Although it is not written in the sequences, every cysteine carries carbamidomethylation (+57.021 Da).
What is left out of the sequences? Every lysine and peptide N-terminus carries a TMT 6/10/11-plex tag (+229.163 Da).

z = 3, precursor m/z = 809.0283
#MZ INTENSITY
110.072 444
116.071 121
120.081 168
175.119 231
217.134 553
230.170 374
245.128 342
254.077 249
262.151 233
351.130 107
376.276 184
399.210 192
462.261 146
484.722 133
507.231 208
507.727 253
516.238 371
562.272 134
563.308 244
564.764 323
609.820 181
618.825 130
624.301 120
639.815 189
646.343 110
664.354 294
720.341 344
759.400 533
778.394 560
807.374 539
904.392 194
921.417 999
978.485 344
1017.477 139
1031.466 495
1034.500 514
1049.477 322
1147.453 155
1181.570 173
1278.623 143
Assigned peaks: 175.119 [y1] | 262.151 [y2] | 399.210 [y3] | 562.272 [y4] | 720.341 [y6] | 807.374 [y7] | 921.417 [y8] | 1034.500 [y9] | 1181.570 [y10] | 1278.623 [y11] | 639.815 [y11++] | 462.261 [b2] | 563.308 [b3] | 664.354 [b4] | 778.394 [b5] | 1147.453 [b8] | 904.392 [y8-NH3] | 1017.477 [y9-NH3] | 646.343 [b4-H2O] | 1049.477 [b8-H3PO4] | 217.134 [internal-PF-CO] | 245.128 [internal-PF] | 110.072 [imm(H)] | 120.081 [imm(F)] | 230.170 [tag ion]
Best hit: TMTTNSS[Phospho]DPFLNSGTYHSR (prob. 55%); alternatively TMTTNS[Phospho]SDPFLNSGTYHSR (prob. 45%)
The site of the modification is ambiguous.
Protein's organism: Mus musculus

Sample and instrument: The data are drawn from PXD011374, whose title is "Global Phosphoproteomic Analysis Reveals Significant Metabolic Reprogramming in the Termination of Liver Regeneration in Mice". Organism: Mus musculus. Liver lysed in 8 M urea, reduced, alkylated and trypsin-digested. Peptides TMT-labelled and pooled, fractionated by high-pH reverse-phase HPLC into 12 fractions, IMAC phosphopeptide enrichment, then LC-MS/MS on a Q Exactive Plus. Proteolysis was carried out with trypsin. Instrument = Q Exactive Plus; fragmentation = HCD.